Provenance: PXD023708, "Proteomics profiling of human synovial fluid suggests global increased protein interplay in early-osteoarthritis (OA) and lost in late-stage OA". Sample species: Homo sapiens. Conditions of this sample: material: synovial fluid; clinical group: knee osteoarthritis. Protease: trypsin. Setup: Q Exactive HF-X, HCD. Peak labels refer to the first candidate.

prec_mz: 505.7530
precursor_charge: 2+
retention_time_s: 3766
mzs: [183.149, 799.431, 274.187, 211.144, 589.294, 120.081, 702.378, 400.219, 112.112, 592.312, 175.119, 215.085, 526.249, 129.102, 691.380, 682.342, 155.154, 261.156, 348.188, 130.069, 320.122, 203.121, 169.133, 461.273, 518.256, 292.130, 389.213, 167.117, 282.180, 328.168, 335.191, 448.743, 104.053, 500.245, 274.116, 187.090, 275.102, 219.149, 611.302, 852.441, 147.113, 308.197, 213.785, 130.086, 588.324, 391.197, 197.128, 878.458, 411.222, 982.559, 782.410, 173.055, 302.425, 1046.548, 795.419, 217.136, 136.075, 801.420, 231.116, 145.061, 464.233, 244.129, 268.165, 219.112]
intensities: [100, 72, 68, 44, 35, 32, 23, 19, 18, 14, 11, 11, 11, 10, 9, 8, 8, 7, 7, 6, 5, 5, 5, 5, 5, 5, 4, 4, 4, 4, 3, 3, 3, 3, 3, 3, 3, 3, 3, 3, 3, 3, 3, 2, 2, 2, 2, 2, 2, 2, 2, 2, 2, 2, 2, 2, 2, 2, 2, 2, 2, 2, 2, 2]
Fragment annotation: 104.053 imm(M), 120.081 imm(F), 129.102 y1-H2O, 130.086 y1-NH3, 145.061 a2, 147.113 y1, 173.055 b2, 244.129 y2-NH3, 261.156 y2, 292.130 a3, 320.122 b3, 348.188 y3, 461.273 y4, 592.312 y5, 691.380 y6
Peptide call: N(deam)GFVMLSNK - 0.98
PTMs: deamidation on N1; Elemental formula: C44H71N11O14S; Monoisotopic mass: 1009.4903 Da; Error: +1.2 ppm; From protein: Vitamin K-dependent protein S (PROS1, P07225); Residues: 188-196; Observed mass: 1009.491 Da; Residues the ladder does not order: N1-G2